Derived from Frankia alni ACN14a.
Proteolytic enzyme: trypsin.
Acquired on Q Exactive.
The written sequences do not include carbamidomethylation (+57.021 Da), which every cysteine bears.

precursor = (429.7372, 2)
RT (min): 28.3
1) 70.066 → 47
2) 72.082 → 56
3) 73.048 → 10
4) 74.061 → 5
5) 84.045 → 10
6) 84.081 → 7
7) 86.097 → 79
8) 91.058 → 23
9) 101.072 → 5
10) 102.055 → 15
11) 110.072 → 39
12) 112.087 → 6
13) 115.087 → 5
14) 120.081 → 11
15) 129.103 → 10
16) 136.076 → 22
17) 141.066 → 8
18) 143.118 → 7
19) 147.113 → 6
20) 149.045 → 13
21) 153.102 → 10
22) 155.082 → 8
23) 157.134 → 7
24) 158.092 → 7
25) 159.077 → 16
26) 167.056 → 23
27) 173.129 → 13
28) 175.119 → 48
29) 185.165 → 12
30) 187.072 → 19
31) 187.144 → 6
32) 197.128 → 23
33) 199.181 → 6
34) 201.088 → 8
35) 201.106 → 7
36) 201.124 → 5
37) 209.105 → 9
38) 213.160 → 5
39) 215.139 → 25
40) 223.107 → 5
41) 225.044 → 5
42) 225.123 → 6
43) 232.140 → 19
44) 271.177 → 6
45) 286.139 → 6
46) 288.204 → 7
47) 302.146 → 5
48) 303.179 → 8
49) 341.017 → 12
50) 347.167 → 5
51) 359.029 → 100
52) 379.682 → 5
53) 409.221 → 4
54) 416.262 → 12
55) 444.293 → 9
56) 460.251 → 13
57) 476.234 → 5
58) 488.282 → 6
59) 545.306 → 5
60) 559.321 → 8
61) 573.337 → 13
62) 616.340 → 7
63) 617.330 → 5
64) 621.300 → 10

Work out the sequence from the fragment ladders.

Given a precursor m/z of 429.7372 and a charge of 2+, the neutral mass equals 857.460 Da.

y fragments, read from the C-terminus, starting with one water and one proton (19.018):
y1 175.119: +156.101 = R
y2 232.140: +57.021 = G
y3 347.167: +115.027 = D
y4 460.251: +113.084 = L/I
y5 573.337: +113.086 = L/I
Last y ion to MH+: 285.13 = a mass that would fit E + R, or V + W

Reading from the N-terminal end, the b series starts at a proton (1.007):
b? 187.072: +186.065 = a mass that would fit W, or A + D, or E + G
b? 286.139: +99.067 = V

Result: [186.065]VLLDGR, incomplete where a mass is shown. Mass does not tell L from I, so L stands for either.

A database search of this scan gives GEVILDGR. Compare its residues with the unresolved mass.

GE accounts for the 186.065 gap (calc. 186.064).
The whole peptide comes to 857.461 Da, against 857.460 measured.

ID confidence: 99%
What each peak is: 86.097 is imm. L/I; 72.082 is imm. V; 175.119 is y1; 187.072 is b2; 232.140 is y2; 159.077 is a2; 102.055 is imm. E; 460.251 is y4; 573.337 is y5; 84.045 is imm. E-H2O; 158.092 is y1-NH3; 112.087 is imm. R-NH3; 286.139 is b3; 347.167 is y3